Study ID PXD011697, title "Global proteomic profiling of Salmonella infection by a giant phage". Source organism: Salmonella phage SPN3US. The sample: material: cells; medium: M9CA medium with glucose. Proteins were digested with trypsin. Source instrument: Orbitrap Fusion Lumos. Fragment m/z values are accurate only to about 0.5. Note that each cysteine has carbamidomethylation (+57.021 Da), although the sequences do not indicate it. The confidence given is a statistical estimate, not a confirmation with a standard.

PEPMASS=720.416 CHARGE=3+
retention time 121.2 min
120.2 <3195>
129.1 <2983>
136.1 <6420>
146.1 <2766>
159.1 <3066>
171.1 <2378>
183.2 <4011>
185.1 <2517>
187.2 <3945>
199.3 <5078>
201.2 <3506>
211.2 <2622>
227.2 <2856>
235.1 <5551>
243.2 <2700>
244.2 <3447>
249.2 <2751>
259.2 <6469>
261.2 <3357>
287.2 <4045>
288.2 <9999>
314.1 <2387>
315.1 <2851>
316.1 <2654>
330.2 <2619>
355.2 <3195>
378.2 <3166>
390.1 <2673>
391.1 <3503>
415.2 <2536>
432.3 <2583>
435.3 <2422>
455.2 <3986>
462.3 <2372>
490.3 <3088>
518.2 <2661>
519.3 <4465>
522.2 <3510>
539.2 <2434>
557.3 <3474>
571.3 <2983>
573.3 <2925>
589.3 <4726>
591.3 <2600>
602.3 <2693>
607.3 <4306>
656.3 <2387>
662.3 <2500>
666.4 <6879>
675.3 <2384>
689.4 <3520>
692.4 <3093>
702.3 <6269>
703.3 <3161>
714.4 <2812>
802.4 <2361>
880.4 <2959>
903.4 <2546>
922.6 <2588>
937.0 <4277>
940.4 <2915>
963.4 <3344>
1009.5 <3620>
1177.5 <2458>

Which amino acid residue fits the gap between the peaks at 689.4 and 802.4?
The residue mass of leucine or isoleucine (L/I) is 113.1, which matches the gap of 113.0.

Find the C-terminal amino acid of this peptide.
K (lysine).

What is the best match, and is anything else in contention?
* LIQYPSQLLSLTISDIINK (very strong, 99%)

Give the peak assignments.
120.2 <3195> [unknown]
129.1 <2983> [y1-H2O]
136.1 <6420> [imm. Y]
146.1 <2766> [unknown]
159.1 <3066> [unknown]
171.1 <2378> [unknown]
183.2 <4011> [unknown]
185.1 <2517> [unknown]
187.2 <3945> [unknown]
199.3 <5078> [a2]
201.2 <3506> [unknown]
211.2 <2622> [unknown]
227.2 <2856> [b2]
235.1 <5551> [unknown]
243.2 <2700> [y2-H2O]
244.2 <3447> [y4 2+ or y2-NH3]
249.2 <2751> [unknown]
259.2 <6469> [unknown]
261.2 <3357> [y2]
287.2 <4045> [unknown]
288.2 <9999> [unknown]
314.1 <2387> [unknown]
315.1 <2851> [unknown]
316.1 <2654> [unknown]
330.2 <2619> [unknown]
355.2 <3195> [b3]
378.2 <3166> [unknown]
390.1 <2673> [unknown]
391.1 <3503> [unknown]
415.2 <2536> [unknown]
432.3 <2583> [unknown]
435.3 <2422> [unknown]
455.2 <3986> [unknown]
462.3 <2372> [unknown]
490.3 <3088> [unknown]
518.2 <2661> [b4]
519.3 <4465> [unknown]
522.2 <3510> [unknown]
539.2 <2434> [unknown]
557.3 <3474> [unknown]
571.3 <2983> [unknown]
573.3 <2925> [unknown]
589.3 <4726> [unknown]
591.3 <2600> [unknown]
602.3 <2693> [y5]
607.3 <4306> [unknown]
656.3 <2387> [unknown]
662.3 <2500> [unknown]
666.4 <6879> [unknown]
675.3 <2384> [unknown]
689.4 <3520> [y6]
692.4 <3093> [unknown]
702.3 <6269> [b6]
703.3 <3161> [b6 iso1]
714.4 <2812> [unknown]
802.4 <2361> [y7]
880.4 <2959> [unknown]
903.4 <2546> [y8 or y16 2+]
922.6 <2588> [unknown]
937.0 <4277> [unknown]
940.4 <2915> [unknown]
963.4 <3344> [unknown]
1009.5 <3620> [unknown]
1177.5 <2458> [unknown]

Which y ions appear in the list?
y2, y5, y6 and y7.